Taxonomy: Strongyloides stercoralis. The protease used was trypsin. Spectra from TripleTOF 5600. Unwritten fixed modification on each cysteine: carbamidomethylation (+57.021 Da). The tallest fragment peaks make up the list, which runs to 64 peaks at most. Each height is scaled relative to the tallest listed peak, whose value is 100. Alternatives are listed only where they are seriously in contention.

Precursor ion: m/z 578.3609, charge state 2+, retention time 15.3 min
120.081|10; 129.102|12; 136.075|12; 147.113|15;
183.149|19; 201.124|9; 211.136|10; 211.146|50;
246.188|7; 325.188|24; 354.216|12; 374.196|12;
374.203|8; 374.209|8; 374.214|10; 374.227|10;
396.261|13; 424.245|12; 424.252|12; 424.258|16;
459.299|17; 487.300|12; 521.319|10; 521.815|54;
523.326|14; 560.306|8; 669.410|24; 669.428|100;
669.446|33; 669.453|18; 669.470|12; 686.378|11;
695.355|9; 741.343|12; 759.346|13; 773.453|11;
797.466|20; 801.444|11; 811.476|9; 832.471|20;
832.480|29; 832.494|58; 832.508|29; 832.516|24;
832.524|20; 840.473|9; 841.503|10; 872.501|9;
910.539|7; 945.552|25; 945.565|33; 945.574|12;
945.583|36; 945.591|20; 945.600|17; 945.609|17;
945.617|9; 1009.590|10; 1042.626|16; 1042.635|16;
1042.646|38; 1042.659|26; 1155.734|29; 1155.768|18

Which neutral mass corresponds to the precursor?
The value is 1154.707 Da, the product of (m/z − 1.00728) and 2.

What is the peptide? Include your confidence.
IPLYPINVVK (secure)

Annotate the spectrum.
129.102 [y1-H2O], 136.075 [Imm-Y], 147.113 [y1], 183.149 [a2], 211.146 [b2], 325.188 [PIN internal], 374.209 [PLY internal], 424.258 [PINV internal], 459.299 [y4], 487.300 [b4], 521.815 [y9^2], 523.326 [PINVV internal], 669.428 [y6], 811.476 [b7], 832.494 [y7], 910.539 [b8], 945.574 [y8], 1009.590 [b9], 1042.626 [y9]

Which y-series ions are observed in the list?
y1, y4, y6, y7, y8 and y9.